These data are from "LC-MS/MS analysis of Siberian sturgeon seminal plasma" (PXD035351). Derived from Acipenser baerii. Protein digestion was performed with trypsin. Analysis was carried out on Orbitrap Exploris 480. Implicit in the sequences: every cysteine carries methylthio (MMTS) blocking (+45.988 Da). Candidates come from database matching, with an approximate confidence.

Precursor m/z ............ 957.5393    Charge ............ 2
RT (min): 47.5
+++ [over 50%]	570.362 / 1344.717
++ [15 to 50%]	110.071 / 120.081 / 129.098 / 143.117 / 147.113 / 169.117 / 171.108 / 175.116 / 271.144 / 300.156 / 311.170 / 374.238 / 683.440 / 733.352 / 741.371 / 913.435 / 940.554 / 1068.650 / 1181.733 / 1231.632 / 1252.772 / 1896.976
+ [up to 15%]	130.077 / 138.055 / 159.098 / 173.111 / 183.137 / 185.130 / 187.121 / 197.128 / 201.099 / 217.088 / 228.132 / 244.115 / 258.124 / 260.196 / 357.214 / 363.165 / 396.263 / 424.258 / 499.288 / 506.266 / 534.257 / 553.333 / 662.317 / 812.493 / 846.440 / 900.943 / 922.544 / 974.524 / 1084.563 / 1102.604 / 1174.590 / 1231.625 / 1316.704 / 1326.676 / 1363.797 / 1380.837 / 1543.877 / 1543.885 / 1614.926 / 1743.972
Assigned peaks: 147.113 y1 +K, 260.196 y2 +I, 374.238 y3 +N, 570.362 y5 +PV, 683.440 y6 +I, 812.493 y7 +E, 940.554 y8 +Q, 1068.650 y9 +K, 1181.733 y10 +L, 1252.772 y11 +A, 1380.837 y12 +Q, 1543.885 y13 +Y, 1614.926 y14 +A, 1743.972 y15 +E, 300.156 b3 +AVE, 534.257 b5 +AY, 662.317 b6 +Q, 733.352 b7 +A, 846.440 b8 +L, 974.524 b9 +K, 1102.604 b10 +Q, 1231.632 b11 +E, 1344.717 b12 +I, 357.214 y3-NH3, 553.333 y5-NH3, 922.544 y8-H2O, 1363.797 y12-NH3, 143.117 a2, 185.130 internal AL, 197.128 internal PV, 311.170 internal PVN, 363.165 internal AYQ, 424.258 internal IPVN, 499.288 internal LKQE
First choice: AVEAYQALKQEIPVNIK 0.99
Mods: none; Theoretical neutral mass: 1913.0622 Da; Precursor mass error: +1.0 ppm; Measured neutral mass: 1913.064 Da; Peptide ends: one end was not made by the enzyme; Order taken from the database: A1-V2, P13-V14